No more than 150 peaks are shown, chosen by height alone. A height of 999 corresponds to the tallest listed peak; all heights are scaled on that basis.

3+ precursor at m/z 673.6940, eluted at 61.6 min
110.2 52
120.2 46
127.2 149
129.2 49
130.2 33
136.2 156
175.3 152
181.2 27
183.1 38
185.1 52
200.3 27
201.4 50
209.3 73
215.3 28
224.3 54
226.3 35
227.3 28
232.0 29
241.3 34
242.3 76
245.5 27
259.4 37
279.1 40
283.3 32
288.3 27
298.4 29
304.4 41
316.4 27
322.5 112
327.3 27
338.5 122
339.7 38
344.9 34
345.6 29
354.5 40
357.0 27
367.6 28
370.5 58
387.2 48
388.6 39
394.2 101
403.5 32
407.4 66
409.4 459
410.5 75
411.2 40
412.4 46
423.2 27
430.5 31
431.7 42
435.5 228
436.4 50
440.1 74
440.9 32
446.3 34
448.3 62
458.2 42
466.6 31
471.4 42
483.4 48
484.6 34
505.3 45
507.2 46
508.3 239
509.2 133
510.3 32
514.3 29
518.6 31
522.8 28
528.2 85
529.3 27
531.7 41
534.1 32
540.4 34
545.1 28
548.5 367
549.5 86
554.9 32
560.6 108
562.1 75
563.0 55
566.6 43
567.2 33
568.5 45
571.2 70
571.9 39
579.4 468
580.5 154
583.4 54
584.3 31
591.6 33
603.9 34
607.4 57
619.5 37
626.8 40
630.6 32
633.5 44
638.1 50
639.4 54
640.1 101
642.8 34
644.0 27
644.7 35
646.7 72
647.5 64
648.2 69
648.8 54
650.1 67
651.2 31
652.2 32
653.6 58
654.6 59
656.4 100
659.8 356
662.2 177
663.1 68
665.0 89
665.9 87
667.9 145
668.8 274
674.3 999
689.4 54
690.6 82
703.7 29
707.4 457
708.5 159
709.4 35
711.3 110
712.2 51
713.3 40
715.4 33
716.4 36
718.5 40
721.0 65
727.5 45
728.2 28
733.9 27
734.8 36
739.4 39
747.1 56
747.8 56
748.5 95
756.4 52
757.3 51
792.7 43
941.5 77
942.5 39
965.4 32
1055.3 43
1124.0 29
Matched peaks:
175.3: y1
338.5: y2
409.4: y3
508.3: y4
579.4: y5
707.4: y6
483.4: y8(2+)
209.3: b2
322.5: b3
435.5: b4
548.5: b5
471.4: b8(2+)
528.2: b9(2+)
721.0: b12(2+)
181.2: a2
667.9: precursor-H2O(3+)
110.2: H immonium
136.2: Y immonium
410.5: y3 iso1
436.4: b4 iso1
549.5: b5 iso1
580.5: y5 iso1
708.5: y6 iso1
Matches:
#1 HALIIYDDLSK[+43.0058]QAVAYR, probability 90%
Calculated monoisotopic mass: 2018.0585 Da
Cleavages seen: 12 of 16
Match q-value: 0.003
Neutral mass: 2018.060 Da
Stretches of unproven order: H1-A2, Y6-D8, S10-K11

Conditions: Species listed for the study: Homo sapiens and Mus musculus. Sample details: genotype: Abca4-/-Rdh8-/- double knockout; material: retina. The peptides come from proteins digested with trypsin. Acquisition details: instrument Orbitrap Fusion Lumos, fragmentation HCD. Fragments were measured at unit resolution, so match them within 0.5 m/z.